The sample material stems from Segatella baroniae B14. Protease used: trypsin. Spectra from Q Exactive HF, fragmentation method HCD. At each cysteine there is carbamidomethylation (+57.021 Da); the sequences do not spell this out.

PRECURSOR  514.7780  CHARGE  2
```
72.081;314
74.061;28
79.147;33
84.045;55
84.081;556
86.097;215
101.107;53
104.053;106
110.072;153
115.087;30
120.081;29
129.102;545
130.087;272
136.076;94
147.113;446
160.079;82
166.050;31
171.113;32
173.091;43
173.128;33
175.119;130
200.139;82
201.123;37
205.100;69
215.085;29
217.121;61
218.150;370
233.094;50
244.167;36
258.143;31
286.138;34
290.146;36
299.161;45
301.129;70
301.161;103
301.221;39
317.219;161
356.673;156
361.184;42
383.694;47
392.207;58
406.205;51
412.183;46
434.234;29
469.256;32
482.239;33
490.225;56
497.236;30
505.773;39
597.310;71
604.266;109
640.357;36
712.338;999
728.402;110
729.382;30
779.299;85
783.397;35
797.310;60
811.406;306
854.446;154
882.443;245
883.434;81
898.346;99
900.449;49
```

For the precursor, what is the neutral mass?
1027.541 Da, obtained as 2 × (m/z − 1.00728).

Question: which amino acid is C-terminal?
The residue is lysine (K).

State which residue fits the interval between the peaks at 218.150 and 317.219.
The spacing comes out at 99.069. That corresponds to valine (V), residue mass 99.068.

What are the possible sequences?
GSRPAQDVAK
Probability: 99%

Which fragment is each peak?
ion	m/z
imm. V	72.081
imm. Q-NH3	84.045
imm. K-NH3	84.081
imm. K	101.107
y1-H2O	129.102
y1-NH3	130.087
y1	147.113
int(VA)	171.113
y2-H2O	200.139
y2-NH3	201.123
y2	218.150
int(DVA)	286.138
b6++	299.161
b3	301.161
y3	317.219
b7++	356.673
b8++	406.205
int(PAQD)	412.183
y8-NH3++	434.234
b5	469.256
p-H2O++	505.773
b6	597.310
b7	712.338
y7	728.402
b8	811.406
a9	854.446
b9	882.443

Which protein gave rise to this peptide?
TonB-dependent receptor, plug (PBR_0916, D8DVB6), residues 142 to 151.

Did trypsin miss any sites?
It has none.

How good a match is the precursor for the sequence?
We calculate m/z 514.7778, so the error is +0.4 ppm.